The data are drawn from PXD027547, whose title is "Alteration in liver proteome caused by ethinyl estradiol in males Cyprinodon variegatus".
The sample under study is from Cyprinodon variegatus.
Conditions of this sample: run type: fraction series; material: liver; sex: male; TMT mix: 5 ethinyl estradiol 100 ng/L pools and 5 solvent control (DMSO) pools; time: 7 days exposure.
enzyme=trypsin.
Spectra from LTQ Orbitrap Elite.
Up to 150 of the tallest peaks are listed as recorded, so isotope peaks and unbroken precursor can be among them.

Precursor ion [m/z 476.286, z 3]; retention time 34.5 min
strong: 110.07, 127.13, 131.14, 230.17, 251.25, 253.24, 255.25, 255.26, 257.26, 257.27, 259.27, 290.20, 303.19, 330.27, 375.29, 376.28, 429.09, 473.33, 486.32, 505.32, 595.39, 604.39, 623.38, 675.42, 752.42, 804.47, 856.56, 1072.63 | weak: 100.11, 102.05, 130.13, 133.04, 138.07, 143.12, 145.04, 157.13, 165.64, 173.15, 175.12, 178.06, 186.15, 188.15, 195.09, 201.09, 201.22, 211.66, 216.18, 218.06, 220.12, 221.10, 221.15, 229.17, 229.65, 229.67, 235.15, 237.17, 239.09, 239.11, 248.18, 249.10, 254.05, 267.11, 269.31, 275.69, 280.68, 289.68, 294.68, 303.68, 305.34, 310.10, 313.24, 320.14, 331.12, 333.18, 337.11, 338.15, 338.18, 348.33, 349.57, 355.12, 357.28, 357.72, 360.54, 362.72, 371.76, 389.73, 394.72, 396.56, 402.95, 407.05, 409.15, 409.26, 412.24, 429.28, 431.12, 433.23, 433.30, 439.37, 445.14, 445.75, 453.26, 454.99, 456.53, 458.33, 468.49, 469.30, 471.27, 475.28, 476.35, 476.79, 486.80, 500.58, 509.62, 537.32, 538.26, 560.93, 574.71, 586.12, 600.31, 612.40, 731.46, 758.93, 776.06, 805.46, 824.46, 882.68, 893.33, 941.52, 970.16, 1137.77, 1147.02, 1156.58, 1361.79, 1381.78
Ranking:
1) K(tmt)QHEAVEK(tmt) (confidence 85%)
PTMs: a TMT 6/10/11-plex tag on K1 and a TMT 6/10/11-plex tag on K8
Chemical formula: C57[13C]8H109N15[15N]2O18
Explained intensity: 53%
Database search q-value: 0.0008
Residues the ladder does not order: K1-Q2
Assignments:
- y1 +K(tmt), 376.28
- y2 +E, 505.32
- y3 +V, 604.39
- y4 +A, 675.42
- y5 +E, 804.47
- y6 +H, 941.52
- y6++, 471.27
- b2 +K(tmt)Q, 486.32
- b3 +H, 623.38
- b4 +E, 752.42
- b5++ +A, 412.24
- b2-NH3, 469.30
- b2-NH3++, 235.15
- b3-H2O++, 303.19
- b3-NH3++, 303.68
- b6-NH3++, 453.26
- a1, 330.27
- a2, 458.33
- a3, 595.39
- internal EA, 201.09
- internal HE-CO, 239.11
- internal HE-H2O, 249.10
- internal HE, 267.11
- internal HEA-H2O, 320.14
- internal HEA, 338.15
- imm. E, 102.05
- imm. H, 110.07
- cleaved tag, 230.17
- tag reporter, 127.13
- tag reporter, 130.13
- tag reporter, 131.14
- y5 isotope, 805.46